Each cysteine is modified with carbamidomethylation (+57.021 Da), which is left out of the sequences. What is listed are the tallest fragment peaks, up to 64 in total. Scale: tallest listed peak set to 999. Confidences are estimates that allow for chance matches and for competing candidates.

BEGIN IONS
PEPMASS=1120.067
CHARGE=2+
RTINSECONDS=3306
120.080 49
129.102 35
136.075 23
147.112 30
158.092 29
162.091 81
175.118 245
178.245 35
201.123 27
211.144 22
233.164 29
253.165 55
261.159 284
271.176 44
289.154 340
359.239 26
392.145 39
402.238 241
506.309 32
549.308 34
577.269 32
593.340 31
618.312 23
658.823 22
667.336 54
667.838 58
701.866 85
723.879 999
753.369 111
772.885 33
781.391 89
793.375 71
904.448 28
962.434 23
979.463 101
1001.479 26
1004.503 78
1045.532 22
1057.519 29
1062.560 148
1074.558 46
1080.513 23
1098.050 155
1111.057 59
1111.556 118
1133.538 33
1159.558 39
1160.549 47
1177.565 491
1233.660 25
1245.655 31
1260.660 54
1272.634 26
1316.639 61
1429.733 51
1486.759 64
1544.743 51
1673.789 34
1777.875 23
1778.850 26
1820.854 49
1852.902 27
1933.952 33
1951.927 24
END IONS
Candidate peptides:
1. (+26)-VYLFEDLRPTPECSFAIR, strong
Modifications: an acetaldehyde adduct on the N-terminus
Matched intensity: 80%
Identified fragments:
120.080 → imm(F)
136.075 → imm(Y)
158.092 → y(1)-NH3
175.118 → y(1)
261.159 → a(2)
271.176 → y(2)-NH3
289.154 → b(2)
359.239 → y(3)
392.145 → internal FED
402.238 → b(3)
506.309 → y(4)
549.308 → b(4)
593.340 → y(5)
658.823 → y(11)-NH3++
667.336 → y(11)++
667.838 → y(11)++ 13C
723.879 → y(12)++
753.369 → y(6)
772.885 → y(13)-NH3++
781.391 → y(13)++
793.375 → b(6)
962.434 → y(8)-NH3
979.463 → y(8)
1045.532 → b(8)-NH3
1057.519 → y(17)++
1062.560 → b(8)
1080.513 → y(9)
1111.057 → parent-H2O++
1111.556 → parent-NH3++
1159.558 → y(10)-H2O
1177.565 → y(10)
1260.660 → b(10)
1316.639 → y(11)-NH3
1429.733 → y(12)-NH3
1486.759 → b(12)
1544.743 → y(13)-NH3
1673.789 → y(14)-NH3
1820.854 → y(15)-NH3
1951.927 → b(16)

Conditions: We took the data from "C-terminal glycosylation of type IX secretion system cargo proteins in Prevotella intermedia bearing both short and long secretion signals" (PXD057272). Organism of origin: Prevotella intermedia ATCC 25611 = DSM 20706. Experimental condition: strain: ATCC 25611; medium: brain-heart infusion and tryptic soy broth with hemin, vitamin K and cysteine; time: 24 h growth. Proteolytic enzyme: trypsin. Analysis was carried out on Orbitrap Fusion Lumos.